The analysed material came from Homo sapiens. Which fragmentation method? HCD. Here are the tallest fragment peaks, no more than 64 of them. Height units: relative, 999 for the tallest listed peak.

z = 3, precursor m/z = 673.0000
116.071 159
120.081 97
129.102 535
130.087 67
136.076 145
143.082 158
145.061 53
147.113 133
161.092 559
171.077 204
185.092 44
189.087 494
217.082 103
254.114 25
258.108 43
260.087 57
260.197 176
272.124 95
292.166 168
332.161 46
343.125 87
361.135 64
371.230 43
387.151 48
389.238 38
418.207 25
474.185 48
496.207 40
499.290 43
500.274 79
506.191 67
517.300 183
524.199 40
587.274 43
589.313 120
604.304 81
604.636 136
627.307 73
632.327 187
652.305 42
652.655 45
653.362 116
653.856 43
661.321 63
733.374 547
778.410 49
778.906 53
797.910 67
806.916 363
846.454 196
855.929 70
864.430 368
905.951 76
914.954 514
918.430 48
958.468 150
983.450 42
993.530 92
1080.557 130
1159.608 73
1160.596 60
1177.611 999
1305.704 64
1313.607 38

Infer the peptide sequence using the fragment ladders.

Neutral mass 2015.978 Da (precursor m/z 673.0000, 3+).

y ions, from the C-terminus, starting at water plus a proton (19.018):
y1 147.113: +128.095 = K
y2 260.197: +113.084 = L/I
y3 389.238: +129.041 = E
y4 517.300: +128.062 = Q
y5 632.327: +115.027 = D
y6 733.374: +101.047 = T
y7 846.454: +113.080 = L/I
y8 993.530: +147.076 = F
y9 1080.557: +87.027 = S
y10 1177.611: +97.054 = P
y11 1305.704: +128.093 = K
From the final y ion to the full peptide (MH+): 711.28 = a stretch of undetermined residues

What the steps support is (711.28 Da)KPSFLTDQELK; they leave the rest open. Any L could be I.

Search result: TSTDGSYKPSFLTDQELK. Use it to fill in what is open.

711.28 = TSTDGSY (calculated 711.271)
Peptide mass: 2015.969 Da (calculated).

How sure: 99%
Ion assignments: 120.081 -> imm. F | 129.102 -> y1-H2O | 130.087 -> y1-NH3 | 136.076 -> imm. Y | 145.061 -> GS internal | 147.113 -> y1 | 161.092 -> a2 | 171.077 -> b2-H2O | 185.092 -> PS internal | 189.087 -> b2 | 217.082 -> TD internal | 258.108 -> QE internal | 260.087 -> DGS internal | 260.197 -> y2 | 272.124 -> b3-H2O | 292.166 -> YK internal | 332.161 -> PSF internal | 361.135 -> STDG internal | 371.230 -> y3-H2O | 387.151 -> b4-H2O | 389.238 -> y3 | 474.185 -> TDQE internal | 499.290 -> y4-H2O | 500.274 -> y4-NH3 | 517.300 -> y4 | 589.313 -> y10++ | 632.327 -> y5 | 653.362 -> y11++ | 661.321 -> PSFLTD internal | 733.374 -> y6 | 778.410 -> y13++ | 778.906 -> y13++ isotope | 797.910 -> y14-H2O++ | 806.916 -> y14++ | 846.454 -> y7 | 864.430 -> y15++ | 905.951 -> y16-H2O++ | 914.954 -> y16++ | 958.468 -> y17++ | 993.530 -> y8 | 1080.557 -> y9 | 1159.608 -> y10-H2O | 1160.596 -> y10-NH3 | 1177.611 -> y10 | 1305.704 -> y11